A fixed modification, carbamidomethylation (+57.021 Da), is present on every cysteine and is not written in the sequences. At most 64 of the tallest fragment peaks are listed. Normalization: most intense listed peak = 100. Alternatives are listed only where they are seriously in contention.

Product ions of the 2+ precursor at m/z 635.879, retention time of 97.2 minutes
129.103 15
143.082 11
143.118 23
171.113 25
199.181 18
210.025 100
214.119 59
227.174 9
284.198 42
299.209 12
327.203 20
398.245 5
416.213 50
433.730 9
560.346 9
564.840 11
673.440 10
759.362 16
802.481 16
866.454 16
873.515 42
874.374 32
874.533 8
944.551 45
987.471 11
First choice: AAALAAEITGVRK
Assignment confidence: 0.99
Modified residues: none; Calculated monoisotopic mass: 1269.7405 Da; Bond coverage: 7 of 12; Taxon: Pseudomonas putida; Neutral mass: 1269.743 Da; Order taken from the database: T9-K13
Fragment annotation: 214.119 -> b3, 944.551 -> y9, 873.515 -> y8, 327.203 -> b4, 802.481 -> y7, 129.103 -> y1-H2O, 299.209 -> a4, 143.082 -> b2, 564.840 -> y11++, 673.440 -> y6, 560.346 -> y5, 398.245 -> b5

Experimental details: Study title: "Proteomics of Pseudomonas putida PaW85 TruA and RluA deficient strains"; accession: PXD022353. The sample was obtained from Pseudomonas putida KT2440. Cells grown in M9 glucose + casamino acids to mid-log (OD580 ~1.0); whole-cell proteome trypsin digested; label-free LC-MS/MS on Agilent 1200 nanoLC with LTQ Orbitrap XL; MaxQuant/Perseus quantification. Recorded for this sample: strain: PaW85 (KT2440 isogenic); material: whole cells; genotype: truA deletion; medium: M9 glucose + casamino acids; time: mid-log phase. Proteolysis was carried out with trypsin. Acquired on LTQ Orbitrap XL.